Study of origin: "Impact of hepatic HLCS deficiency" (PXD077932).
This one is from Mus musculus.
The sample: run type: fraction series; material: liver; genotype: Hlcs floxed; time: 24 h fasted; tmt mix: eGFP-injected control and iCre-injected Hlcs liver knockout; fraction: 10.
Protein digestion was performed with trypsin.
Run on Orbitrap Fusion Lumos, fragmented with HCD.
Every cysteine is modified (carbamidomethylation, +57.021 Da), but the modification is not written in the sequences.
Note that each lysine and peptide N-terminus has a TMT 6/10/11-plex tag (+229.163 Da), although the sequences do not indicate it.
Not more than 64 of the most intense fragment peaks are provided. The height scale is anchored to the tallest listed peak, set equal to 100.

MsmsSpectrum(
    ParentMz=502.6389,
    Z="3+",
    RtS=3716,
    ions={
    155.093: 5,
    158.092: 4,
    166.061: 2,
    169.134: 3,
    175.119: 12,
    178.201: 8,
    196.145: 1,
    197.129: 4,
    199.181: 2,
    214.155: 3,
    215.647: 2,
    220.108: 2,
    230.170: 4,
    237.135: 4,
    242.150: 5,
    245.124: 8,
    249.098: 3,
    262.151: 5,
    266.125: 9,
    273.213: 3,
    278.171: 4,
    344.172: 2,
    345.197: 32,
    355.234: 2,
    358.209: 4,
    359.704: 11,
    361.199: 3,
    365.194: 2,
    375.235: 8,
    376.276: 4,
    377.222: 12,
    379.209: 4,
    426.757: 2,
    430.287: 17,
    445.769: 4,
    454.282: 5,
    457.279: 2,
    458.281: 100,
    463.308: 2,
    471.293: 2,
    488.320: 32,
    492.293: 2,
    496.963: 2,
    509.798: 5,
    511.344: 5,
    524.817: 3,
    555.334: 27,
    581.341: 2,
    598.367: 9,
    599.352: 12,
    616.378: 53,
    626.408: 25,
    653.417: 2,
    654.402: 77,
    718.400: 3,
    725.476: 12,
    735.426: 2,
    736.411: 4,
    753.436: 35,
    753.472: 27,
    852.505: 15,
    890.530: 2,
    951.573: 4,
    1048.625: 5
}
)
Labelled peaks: 158.09: y1-NH3 | 169.13: internal-PV-CO | 175.12: y1 | 197.13: internal-PV | 214.16: internal-QL-CO | 230.17: cleaved tag | 237.14: internal-VH | 242.15: internal-QL | 245.12: y2-NH3 | 262.15: y2 | 266.13: internal-HQ | 345.20: b1 | 355.23: internal-QLL | 358.21: y3-NH3 | 365.19: internal-VHQ | 375.24: y3 | 377.22: y6++ | 379.21: internal-HQL | 426.76: y7++ | 430.29: a2 | 445.77: b6++ | 458.28: b2 | 471.29: y4-NH3 | 488.32: y4 | 492.29: internal-HQLL | 496.96: parent-NH3+++ | 509.80: b7++ | 524.82: y9++ | 555.33: b3 | 598.37: y5-H2O | 599.35: y5-NH3 | 616.38: y5 | 626.41: a4 | 654.40: b4 | 725.48: a5 | 735.43: y6-H2O | 736.41: y6-NH3 | 753.44: y6 | 753.47: b5 | 852.51: y7 | 890.53: b6 | 951.57: y8 | 1048.63: y9
Candidates: {"DIPVVHQLLSR": 0.99}
Modifications: only the fixed ones | Elemental formula: C65[13C]4H117N18[15N]O18 | Monoisotopic mass: 1504.8929 Da | Precursor error: +1.3 ppm | Share of listed intensity explained: 89% | Bond coverage: 10 of 10 | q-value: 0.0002 | Source protein: Glycylpeptide N-tetradecanoyltransferase 1 (Nmt1, O70310) | Location: 345-355 | Species: Mus musculus | Precursor neutral mass: 1504.895 Da | Residues the ladder does not order: none